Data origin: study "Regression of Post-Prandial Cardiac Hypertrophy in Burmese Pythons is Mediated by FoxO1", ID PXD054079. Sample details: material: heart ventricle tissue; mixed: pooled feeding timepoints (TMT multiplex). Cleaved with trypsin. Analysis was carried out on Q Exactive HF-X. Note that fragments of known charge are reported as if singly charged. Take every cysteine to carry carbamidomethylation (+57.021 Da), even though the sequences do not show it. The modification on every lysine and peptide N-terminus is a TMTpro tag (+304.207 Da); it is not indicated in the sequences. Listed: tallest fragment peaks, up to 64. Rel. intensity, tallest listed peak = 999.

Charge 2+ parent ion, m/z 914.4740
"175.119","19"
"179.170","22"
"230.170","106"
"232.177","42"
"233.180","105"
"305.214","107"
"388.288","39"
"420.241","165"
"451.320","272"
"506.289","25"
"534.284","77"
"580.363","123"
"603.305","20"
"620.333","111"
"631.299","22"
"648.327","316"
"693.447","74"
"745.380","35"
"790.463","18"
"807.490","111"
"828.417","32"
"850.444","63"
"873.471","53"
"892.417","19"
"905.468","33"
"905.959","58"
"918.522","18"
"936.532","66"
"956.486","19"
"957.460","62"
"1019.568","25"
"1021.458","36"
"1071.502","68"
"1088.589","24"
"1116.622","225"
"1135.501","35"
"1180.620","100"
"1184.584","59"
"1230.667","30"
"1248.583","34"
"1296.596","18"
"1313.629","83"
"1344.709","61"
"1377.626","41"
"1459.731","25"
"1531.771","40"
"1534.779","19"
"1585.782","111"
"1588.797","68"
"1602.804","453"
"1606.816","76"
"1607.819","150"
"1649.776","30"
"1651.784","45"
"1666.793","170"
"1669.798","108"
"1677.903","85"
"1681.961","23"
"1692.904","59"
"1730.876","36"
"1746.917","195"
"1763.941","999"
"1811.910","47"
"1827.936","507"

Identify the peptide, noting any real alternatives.
DNNPM[+15.9949]ENLEK
Certainty: 0.99
Other contenders: none found

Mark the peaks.
p = 1827.936, b3 = 648.327, y1 = 451.320, y7-CH4SO = 1116.622, b1 = 420.241, y2 = 580.363, a3 = 620.333, y4 = 807.490, cleaved tag = 305.214, y7 = 1180.620, b9-CH4SO = 1313.629, b2 = 534.284, y3 = 693.447, b7-CH4SO = 1071.502, y5 = 936.532, b6-CH4SO = 957.460, y9-CH4SO = 1344.709, b8-CH4SO = 1184.584, p-NH3^2 = 905.959, b9 = 1377.626, b6 = 1021.458, b7 = 1135.501, b4 = 745.380, b8 = 1248.583, p-H2O^2 = 905.468, b5-CH4SO = 828.417, y8-CH4SO = 1230.667, y6-CH4SO = 1019.568, a2 = 506.289, b3-NH3 = 631.299, b5 = 892.417, y4-NH3 = 790.463, y5-H2O = 918.522